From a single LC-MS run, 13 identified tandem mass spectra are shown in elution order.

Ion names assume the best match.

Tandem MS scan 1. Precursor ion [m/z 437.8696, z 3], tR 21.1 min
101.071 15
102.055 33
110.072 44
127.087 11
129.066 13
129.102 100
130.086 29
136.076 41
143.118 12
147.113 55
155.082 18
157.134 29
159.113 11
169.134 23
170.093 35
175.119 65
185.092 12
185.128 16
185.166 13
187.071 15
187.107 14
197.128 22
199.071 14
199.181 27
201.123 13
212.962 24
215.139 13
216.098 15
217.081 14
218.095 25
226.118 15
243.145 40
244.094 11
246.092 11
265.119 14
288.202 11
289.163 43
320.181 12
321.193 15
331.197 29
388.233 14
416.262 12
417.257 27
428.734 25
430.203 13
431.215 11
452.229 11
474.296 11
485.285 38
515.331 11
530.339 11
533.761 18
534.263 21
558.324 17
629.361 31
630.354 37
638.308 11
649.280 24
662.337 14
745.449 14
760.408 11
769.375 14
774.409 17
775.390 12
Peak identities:
- 175.119: y1+
- 289.163: y3+
- 388.233: y4+
- 485.285: y5+
- 243.145: y5++
- 155.082: b2+
- 127.087: a2+
- 102.055: imm E
ID: GPGEGAGEGDPVGGR (strong, 90%)
Modified residues: none | Cleavages seen: 5 of 14

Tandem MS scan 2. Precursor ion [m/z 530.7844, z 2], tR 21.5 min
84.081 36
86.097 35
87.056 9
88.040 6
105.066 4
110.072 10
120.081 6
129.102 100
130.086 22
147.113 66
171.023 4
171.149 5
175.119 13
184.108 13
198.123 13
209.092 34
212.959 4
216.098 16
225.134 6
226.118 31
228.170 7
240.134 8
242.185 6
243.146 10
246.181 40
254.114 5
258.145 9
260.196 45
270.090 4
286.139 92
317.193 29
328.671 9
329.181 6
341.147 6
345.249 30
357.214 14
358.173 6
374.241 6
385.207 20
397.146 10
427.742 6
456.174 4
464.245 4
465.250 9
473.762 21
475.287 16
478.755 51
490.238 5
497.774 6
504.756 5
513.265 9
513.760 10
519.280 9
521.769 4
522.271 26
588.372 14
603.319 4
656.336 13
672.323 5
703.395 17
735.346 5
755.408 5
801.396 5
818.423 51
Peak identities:
- 147.113: y1+
- 260.196: y2+
- 374.241: y3+
- 475.287: y4+
- 588.372: y5+
- 703.395: y6+
- 818.423: y7+
- 473.762: y8++
- 243.146: b2+
- 358.173: b3+
- 129.102: y1-H2O+
- 130.086: y1-NH3+
- 242.185: y2-H2O+
- 357.214: y3-NH3+
- 801.396: y7-NH3+
- 465.250: y8-NH3++
- 225.134: b2-H2O+
- 226.118: b2-NH3+
- 341.147: b3-NH3+
- 456.174: b4-NH3+
- 87.056: a1+
- 522.271: p-NH3++
- 329.181: internal ITN
- 84.081: imm K-NH3
- 86.097: imm L/I
- 88.040: imm D
ID: NKDDITNLK (very strong, 99%)
Modified residues: none | Cleavages seen: 8 of 8

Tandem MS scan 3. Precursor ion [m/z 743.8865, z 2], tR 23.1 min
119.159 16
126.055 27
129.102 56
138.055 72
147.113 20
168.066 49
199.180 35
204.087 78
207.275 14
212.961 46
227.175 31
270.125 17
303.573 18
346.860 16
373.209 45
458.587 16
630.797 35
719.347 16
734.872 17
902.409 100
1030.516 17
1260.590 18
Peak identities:
- 147.113: y1+
- 373.209: y3+
- 902.409: y8+
- 1030.516: y9+
- 1260.590: y11+
- 630.797: y11++
- 227.175: b2+
- 129.102: y1-H2O+
- 199.180: a2+
- 734.872: p-H2O++
ID: ILTEKPTSDEPEK (strong, 90%)
Modified residues: none | Cleavages seen: 5 of 12

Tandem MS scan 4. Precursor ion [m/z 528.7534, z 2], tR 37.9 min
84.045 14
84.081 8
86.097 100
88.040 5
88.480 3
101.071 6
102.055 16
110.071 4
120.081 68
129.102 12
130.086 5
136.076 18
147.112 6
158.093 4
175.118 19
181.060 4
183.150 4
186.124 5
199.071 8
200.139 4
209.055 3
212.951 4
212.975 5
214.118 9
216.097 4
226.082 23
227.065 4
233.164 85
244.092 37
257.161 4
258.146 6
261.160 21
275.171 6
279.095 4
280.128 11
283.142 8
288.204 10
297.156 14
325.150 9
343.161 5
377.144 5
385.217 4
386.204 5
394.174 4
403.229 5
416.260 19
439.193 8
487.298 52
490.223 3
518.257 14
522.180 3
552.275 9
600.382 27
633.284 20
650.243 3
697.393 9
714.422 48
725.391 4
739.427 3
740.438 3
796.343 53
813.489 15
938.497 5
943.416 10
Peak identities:
- 147.112: y1+
- 275.171: y2+
- 403.229: y3+
- 518.257: y4+
- 633.284: y5+
- 796.343: y6+
- 943.416: y7+
- 261.160: b2+
- 129.102: y1-H2O+
- 130.086: y1-NH3+
- 257.161: y2-H2O+
- 258.146: y2-NH3+
- 385.217: y3-H2O+
- 386.204: y3-NH3+
- 233.164: a2+
- 279.095: internal YD
- 522.180: internal YDDQ
- 84.045: imm Q-NH3
- 84.081: imm K-NH3
- 86.097: imm L/I
- 88.040: imm D
- 101.071: imm Q
- 120.081: imm F
- 136.076: imm Y
ID: LFYDDQQK (very strong, 99%)
Modified residues: none | Cleavages seen: 7 of 7
Probably mixed in: ENVNLAQIR (2+, m/z 528.79): y1+ 175.118, b2+ 244.092, y2+ 288.204, b3+ 343.161, y3+ 416.260, y4+ 487.298, y5+ 600.382, y6+ 714.422, y7+ 813.489

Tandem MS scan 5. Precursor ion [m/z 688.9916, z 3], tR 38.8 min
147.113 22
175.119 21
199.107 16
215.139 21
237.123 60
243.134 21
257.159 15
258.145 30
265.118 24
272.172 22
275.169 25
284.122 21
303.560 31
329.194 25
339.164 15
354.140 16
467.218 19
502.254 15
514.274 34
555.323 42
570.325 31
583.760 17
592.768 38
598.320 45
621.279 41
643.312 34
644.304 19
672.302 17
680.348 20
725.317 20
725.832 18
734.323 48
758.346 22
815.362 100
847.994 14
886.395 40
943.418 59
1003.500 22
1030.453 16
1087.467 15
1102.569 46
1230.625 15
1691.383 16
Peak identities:
- 175.119: y1+
- 272.172: y2+
- 329.194: y3+
- 514.274: y5+
- 643.312: y6+
- 758.346: y7+
- 815.362: y8+
- 886.395: y9+
- 943.418: y10+
- 1030.453: y11+
- 1087.467: y12+
- 592.768: y13++
- 621.279: y14++
- 734.323: y16++
- 243.134: b2+
- 598.320: b6+
- 583.760: y13-H2O++
- 725.317: y16-H2O++
- 467.218: b5-H2O+
- 215.139: a2+
- 570.325: a6+
- 284.122: internal PEG
ID: LEQGGLPEGPGSGAGDEANGPR (very strong, 99%)
Modified residues: none | Cleavages seen: 15 of 21
Probably mixed in: RAEVVPMYGVQK (2+, m/z 688.87): y1+ 147.113, y2+ 275.169, b5+ 555.323, b9+ 1003.500, b10+ 1102.569, b11+ 1230.625

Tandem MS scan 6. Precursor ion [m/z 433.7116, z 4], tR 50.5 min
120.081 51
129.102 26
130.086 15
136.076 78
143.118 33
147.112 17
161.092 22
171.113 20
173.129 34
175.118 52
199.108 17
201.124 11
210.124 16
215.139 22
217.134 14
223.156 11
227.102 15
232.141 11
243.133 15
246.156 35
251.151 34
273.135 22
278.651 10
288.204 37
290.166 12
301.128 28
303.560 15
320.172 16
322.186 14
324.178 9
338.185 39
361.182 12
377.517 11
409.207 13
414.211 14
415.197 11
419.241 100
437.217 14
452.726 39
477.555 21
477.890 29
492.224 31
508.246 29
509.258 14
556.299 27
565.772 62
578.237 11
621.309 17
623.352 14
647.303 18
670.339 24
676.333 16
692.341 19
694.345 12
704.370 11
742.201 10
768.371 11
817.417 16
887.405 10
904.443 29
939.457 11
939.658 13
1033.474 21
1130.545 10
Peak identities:
- 175.118: y1+
- 322.186: y2+
- 419.241: y3+
- 210.124: y3++
- 556.299: y4+
- 278.651: y4++
- 670.339: y5+
- 817.417: y6+
- 409.207: y6++
- 904.443: y7+
- 452.726: y7++
- 1033.474: y8+
- 1130.545: y9+
- 565.772: y9++
- 377.517: y9+++
- 647.303: y10++
- 477.555: y11+++
- 887.405: y7-NH3+
- 508.246: y8-H2O++
- 161.092: a2+
- 173.129: internal SL-CO
- 199.108: internal PE-CO
- 201.124: internal SL
- 223.156: internal LH-CO
- 227.102: internal PE
- 251.151: internal LH
- 273.135: internal HY-CO
- 301.128: internal HY
- 320.172: internal SLH-H2O
- 338.185: internal SLH
- 414.211: internal LHY
- 120.081: imm F
- 136.076: imm Y
- 477.890: y11+++ 13C
ID: TSLHYPESFNHPFR (very strong, 99%)
Modified residues: none | Cleavages seen: 11 of 13
Probably mixed in: HGLEAVSIMDAR (3+, m/z 433.56): y2+ 246.156, y3+ 361.182, b4+ 437.217, y4+ 492.224, y6+ 692.341

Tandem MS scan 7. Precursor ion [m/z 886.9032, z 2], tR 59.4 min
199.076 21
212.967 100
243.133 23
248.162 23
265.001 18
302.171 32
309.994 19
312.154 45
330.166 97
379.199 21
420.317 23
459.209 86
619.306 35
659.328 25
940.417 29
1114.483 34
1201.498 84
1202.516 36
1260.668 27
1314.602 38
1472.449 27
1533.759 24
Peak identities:
- 248.162: y2+
- 619.306: y5+
- 940.417: y7+
- 1114.483: y9+
- 1314.602: y11+
- 330.166: b3+
- 459.209: b4+
- 659.328: b6+
- 312.154: b3-H2O+
- 302.171: a3+
- 243.133: internal LE
ID: (ac)-SSLEISSSC(pam)FNQETK (very strong, 99%)
Modified residues: acetylation on the N-terminus and propionamide on C9 | Cleavages seen: 6 of 14

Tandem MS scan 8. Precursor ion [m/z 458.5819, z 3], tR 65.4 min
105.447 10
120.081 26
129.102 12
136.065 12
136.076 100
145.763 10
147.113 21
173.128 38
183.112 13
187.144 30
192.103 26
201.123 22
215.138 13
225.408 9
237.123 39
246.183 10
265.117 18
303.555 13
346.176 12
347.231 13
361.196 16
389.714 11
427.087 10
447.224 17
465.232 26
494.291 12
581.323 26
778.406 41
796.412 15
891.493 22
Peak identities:
- 147.113: y1+
- 246.183: y2+
- 347.231: y3+
- 494.291: y4+
- 581.323: y5+
- 796.412: y8+
- 265.117: b2+
- 465.232: b4+
- 129.102: y1-H2O+
- 361.196: y7-H2O++
- 778.406: y8-H2O+
- 389.714: y8-H2O++
- 891.493: y9-H2O+
- 346.176: b3-H2O+
- 447.224: b4-H2O+
- 237.123: a2+
- 173.128: internal TV-CO
- 183.112: internal TV-H2O
- 187.144: internal TL-CO
- 201.123: internal TV
- 215.138: internal TL
- 120.081: imm F
- 136.076: imm Y
ID: YTVTLGGTSFTVK (very strong, 99%)
Modified residues: none | Cleavages seen: 8 of 12

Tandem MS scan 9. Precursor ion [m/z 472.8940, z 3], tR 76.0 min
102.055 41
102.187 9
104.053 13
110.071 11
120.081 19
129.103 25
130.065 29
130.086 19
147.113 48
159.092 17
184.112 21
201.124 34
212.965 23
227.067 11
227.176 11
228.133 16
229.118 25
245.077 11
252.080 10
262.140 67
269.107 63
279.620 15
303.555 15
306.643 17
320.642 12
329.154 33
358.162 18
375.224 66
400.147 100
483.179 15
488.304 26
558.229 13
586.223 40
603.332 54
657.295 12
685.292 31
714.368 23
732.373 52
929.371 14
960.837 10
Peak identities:
- 147.113: y1+
- 262.140: y2+
- 375.224: y3+
- 488.304: y4+
- 603.332: y5+
- 732.373: y6+
- 269.107: b2+
- 400.147: b3+
- 586.223: b4+
- 685.292: b5+
- 929.371: b7+
- 129.103: y1-H2O+
- 130.086: y1-NH3+
- 714.368: y6-H2O+
- 558.229: a4+
- 201.124: internal VE-CO
- 227.067: internal ED-H2O
- 227.176: internal IL
- 229.118: internal VE
- 245.077: internal ED
- 358.162: internal EDI
- 102.055: imm E
- 104.053: imm M
- 110.071: imm H
- 159.092: imm W
ID: MHMWVEDILDK (very strong, 99%)
Modified residues: none | Cleavages seen: 9 of 10

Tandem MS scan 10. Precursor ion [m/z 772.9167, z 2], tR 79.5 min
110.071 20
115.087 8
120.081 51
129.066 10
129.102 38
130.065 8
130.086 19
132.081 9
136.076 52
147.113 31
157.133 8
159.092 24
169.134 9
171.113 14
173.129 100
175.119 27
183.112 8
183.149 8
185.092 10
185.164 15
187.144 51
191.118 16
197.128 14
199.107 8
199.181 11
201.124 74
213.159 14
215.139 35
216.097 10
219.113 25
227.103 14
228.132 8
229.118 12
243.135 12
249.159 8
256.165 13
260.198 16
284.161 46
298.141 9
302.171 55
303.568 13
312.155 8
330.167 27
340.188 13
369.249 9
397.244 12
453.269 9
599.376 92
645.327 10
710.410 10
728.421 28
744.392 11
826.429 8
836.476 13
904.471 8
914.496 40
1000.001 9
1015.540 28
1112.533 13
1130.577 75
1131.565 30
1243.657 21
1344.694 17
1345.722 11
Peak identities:
- 147.113: y1+
- 260.198: y2+
- 599.376: y5+
- 728.421: y6+
- 914.496: y7+
- 1015.540: y8+
- 1130.577: y9+
- 1243.657: y10+
- 1344.694: y11+
- 201.124: b2+
- 302.171: b3+
- 129.102: y1-H2O+
- 130.086: y1-NH3+
- 710.410: y6-H2O+
- 183.112: b2-H2O+
- 284.161: b3-H2O+
- 397.244: b4-H2O+
- 173.129: a2+
- 187.144: internal LT-CO
- 197.128: internal LT-H2O
- 199.107: internal EP-CO
- 215.139: internal LT
- 227.103: internal EP
- 229.118: internal LD
- 243.135: internal EL
- 312.155: internal TLD-H2O
- 330.167: internal TLD
- 340.188: internal PEL
- 453.269: internal PELL
- 159.092: imm W
ID: SLTLDTWEPELLK (very strong, 99%)
Modified residues: none | Cleavages seen: 9 of 12

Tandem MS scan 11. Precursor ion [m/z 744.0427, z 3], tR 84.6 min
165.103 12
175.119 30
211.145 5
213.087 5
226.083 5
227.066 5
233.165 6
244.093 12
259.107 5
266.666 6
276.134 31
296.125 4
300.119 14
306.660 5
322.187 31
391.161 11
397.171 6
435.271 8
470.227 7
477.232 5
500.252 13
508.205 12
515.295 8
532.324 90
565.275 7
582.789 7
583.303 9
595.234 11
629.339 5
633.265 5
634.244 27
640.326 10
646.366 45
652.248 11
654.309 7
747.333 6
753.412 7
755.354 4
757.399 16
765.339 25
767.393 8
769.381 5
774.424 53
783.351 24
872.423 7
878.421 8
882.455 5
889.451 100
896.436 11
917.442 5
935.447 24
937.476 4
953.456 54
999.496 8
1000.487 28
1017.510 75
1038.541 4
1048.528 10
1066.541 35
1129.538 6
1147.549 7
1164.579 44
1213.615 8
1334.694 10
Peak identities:
- 175.119: y1+
- 322.187: y2+
- 435.271: y3+
- 532.324: y4+
- 266.666: y4++
- 646.366: y5+
- 774.424: y6+
- 889.451: y7+
- 1017.510: y8+
- 1164.579: y9+
- 582.789: y9++
- 1334.694: y11+
- 783.351: b8+
- 896.436: b9+
- 953.456: b10+
- 1066.541: b11+
- 1213.615: b12+
- 515.295: y4-NH3+
- 629.339: y5-NH3+
- 757.399: y6-NH3+
- 872.423: y7-NH3+
- 999.496: y8-H2O+
- 1000.487: y8-NH3+
- 500.252: y8-H2O++
- 1147.549: y9-NH3+
- 296.125: b3-H2O+
- 508.205: b5-H2O+
- 595.234: b6-H2O+
- 765.339: b8-H2O+
- 878.421: b9-H2O+
- 935.447: b10-H2O+
- 1048.528: b11-H2O+
- 755.354: a8+
- 1038.541: a11+
- 211.145: internal PL
- 213.087: internal PD
- 244.093: internal QD
- 276.134: internal FQ
- 300.119: internal SPD
- 391.161: internal FQD
- 397.171: internal PSPD
- 470.227: internal PDSGL
ID: EPSPDSGLLGLFQDQNPLFR (very strong, 99%)
Modified residues: none | Cleavages seen: 12 of 19

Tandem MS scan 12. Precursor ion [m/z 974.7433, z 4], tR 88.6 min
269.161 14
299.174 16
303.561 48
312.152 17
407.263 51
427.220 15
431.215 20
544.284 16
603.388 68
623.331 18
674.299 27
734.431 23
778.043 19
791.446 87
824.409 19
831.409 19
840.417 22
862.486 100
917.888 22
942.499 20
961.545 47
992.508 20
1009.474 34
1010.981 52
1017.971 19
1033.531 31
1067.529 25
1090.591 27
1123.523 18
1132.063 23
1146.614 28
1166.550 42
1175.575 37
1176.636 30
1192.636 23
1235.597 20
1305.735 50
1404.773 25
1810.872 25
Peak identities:
- 407.263: y3+
- 603.388: y5+
- 734.431: y6+
- 791.446: y7+
- 862.486: y8+
- 961.545: y9+
- 1176.636: y11+
- 427.220: b4+
- 1010.981: b18++
- 1067.529: b19++
- 1132.063: b20++
- 1175.575: b21++
- 1166.550: b21-H2O++
ID: SPLEEC(pam)AEGEPFHIVTPLLESWALSQVAGMPVFLK (strong, 90%)
Modified residues: propionamide on C6 | Cleavages seen: 12 of 34

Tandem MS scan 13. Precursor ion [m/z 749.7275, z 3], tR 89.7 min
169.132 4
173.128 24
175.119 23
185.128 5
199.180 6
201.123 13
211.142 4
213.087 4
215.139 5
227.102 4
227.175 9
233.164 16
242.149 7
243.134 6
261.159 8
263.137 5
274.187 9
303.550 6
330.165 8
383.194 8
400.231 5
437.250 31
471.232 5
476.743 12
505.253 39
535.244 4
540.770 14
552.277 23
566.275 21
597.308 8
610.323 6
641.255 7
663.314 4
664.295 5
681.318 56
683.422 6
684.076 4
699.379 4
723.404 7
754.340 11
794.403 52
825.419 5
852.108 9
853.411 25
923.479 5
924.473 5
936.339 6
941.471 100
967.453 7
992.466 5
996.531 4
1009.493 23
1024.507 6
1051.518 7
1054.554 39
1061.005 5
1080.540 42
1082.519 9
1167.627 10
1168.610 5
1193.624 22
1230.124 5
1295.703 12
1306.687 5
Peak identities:
- 175.119: y1+
- 274.187: y2+
- 437.250: y3+
- 552.277: y4+
- 681.318: y5+
- 794.403: y6+
- 941.471: y7+
- 1054.554: y8+
- 1167.627: y9+
- 1295.703: y11+
- 211.142: b2+
- 471.232: b4+
- 754.340: b7+
- 853.411: b8+
- 1009.493: b10+
- 1080.540: b11+
- 1193.624: b12+
- 535.244: y4-NH3+
- 663.314: y5-H2O+
- 664.295: y5-NH3+
- 825.419: a8+
- 185.128: internal AL
- 199.180: internal LL-CO
- 215.139: internal LE-CO
- 227.102: internal PE
- 227.175: internal LL
- 233.164: internal LF-CO
- 242.149: internal GAL
- 243.134: internal LE
- 261.159: internal LF
- 263.137: internal YV
- 383.194: internal PADV
- 641.255: internal PEMPAD
ID: IPEMPADVVGALLFLEDYVR (very strong, 99%)
Modified residues: none | Cleavages seen: 15 of 19

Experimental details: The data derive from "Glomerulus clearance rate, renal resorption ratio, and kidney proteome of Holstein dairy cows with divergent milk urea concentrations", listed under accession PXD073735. Sample from Bos taurus. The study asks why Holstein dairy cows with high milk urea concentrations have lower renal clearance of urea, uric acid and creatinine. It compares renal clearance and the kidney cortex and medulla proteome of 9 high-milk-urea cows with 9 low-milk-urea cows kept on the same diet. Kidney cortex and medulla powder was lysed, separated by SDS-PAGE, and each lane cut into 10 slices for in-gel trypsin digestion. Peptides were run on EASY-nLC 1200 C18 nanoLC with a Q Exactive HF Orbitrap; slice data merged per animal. Sample details: strain: German Holstein; material: kidney cortex and medulla; medium: total mixed ration, 15% crude protein. The peptides result from digestion with trypsin. Data acquired on Q Exactive HF.